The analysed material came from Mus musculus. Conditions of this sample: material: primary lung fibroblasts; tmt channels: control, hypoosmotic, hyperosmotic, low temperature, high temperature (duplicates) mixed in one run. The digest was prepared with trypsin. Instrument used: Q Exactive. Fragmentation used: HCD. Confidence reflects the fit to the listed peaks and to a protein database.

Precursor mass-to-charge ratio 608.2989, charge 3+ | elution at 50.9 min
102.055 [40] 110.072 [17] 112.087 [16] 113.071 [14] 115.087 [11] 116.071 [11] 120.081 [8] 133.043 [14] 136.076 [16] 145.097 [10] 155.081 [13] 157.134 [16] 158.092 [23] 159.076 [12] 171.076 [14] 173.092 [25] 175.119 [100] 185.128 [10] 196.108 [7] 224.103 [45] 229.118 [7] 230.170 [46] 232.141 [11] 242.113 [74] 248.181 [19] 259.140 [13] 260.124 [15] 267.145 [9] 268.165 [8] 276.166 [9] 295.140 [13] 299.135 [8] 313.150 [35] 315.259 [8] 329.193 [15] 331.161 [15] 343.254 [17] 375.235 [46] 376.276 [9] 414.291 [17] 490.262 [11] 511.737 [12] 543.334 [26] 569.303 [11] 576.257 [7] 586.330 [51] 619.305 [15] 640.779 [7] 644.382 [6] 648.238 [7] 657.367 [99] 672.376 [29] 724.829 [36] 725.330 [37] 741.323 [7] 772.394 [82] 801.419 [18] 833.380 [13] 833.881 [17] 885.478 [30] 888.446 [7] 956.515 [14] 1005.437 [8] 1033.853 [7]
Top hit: [TMT6plex]-LAEEESC[Carbamidomethyl]REDVTR - 99%
Modified residues: a TMT 6/10/11-plex tag on the N-terminus and carbamidomethylation on C7; Monoisotopic mass: 1821.8730 Da; Precursor error: +1.0 ppm; Explained intensity: 41%; Cleavages seen: 11 of 12; Measured neutral mass: 1821.875 Da; Order not shown by the fragments: C7-R8
Peak annotations: [(102.055, "Imm-E"), (112.087, "Imm-R-NH3"), (133.043, "Imm-C(cam)"), (158.092, "y1-NH3"), (175.119, "y1"), (230.170, "whole tag"), (259.140, "y2-NH3"), (276.166, "y2"), (315.259, "a1"), (343.254, "b1"), (375.235, "y3"), (414.291, "b2"), (490.262, "y4"), (511.737, "y8++"), (543.334, "b3"), (576.257, "y9++"), (619.305, "y5"), (640.779, "y10++"), (644.382, "a4"), (672.376, "b4"), (724.829, "b10++"), (725.330, "b10++ isotope"), (801.419, "b5"), (888.446, "b6"), (1005.437, "y8-NH3")]